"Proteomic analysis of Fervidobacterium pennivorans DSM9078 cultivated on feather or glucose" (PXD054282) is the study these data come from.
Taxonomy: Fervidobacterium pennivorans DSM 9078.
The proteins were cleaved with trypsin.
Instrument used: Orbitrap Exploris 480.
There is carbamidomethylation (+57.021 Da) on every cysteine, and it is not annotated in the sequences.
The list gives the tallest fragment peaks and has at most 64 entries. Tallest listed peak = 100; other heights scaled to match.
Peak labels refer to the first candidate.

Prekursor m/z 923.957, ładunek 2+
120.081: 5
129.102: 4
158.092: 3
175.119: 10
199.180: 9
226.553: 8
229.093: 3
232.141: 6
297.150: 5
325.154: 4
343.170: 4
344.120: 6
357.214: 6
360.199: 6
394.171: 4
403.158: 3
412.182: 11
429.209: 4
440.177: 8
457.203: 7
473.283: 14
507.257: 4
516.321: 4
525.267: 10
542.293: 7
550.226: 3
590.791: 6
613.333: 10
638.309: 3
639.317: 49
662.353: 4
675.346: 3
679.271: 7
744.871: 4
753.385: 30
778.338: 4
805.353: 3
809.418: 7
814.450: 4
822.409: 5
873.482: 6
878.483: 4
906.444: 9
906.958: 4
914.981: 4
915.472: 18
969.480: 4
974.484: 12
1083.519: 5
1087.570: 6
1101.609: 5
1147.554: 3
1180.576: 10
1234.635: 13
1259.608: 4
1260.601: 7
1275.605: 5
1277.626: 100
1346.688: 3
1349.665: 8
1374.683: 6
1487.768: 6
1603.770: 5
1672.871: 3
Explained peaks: y1 at 175.119, y3 at 360.199, y4 at 473.283, y6 at 675.346, y7 at 822.409, y8 at 969.480, y9 at 1083.519, y10 at 1180.576, y10^2 at 590.791, y11 at 1277.626, y11^2 at 639.317, b5 at 457.203, b12 at 1259.608, y1-NH3 at 158.092, y3-NH3 at 343.170, y11-NH3 at 1260.601, b5-NH3 at 440.177, a5 at 429.209, GNG internal at 229.093, DGNG internal at 344.120, imm. F at 120.081
Interpretation: LDGNGIPPNFFSDINAR
How sure: 0.99
Not ruled out: none
Bonds covered: 11 of 16
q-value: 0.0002
Protein: ABC-type dipeptide transport system, periplasmic component (Ferpe_0304, H9UAA2)
Measured neutral mass: 1845.899 Da
Residues whose order the peaks leave open: L1-G5, N15-A16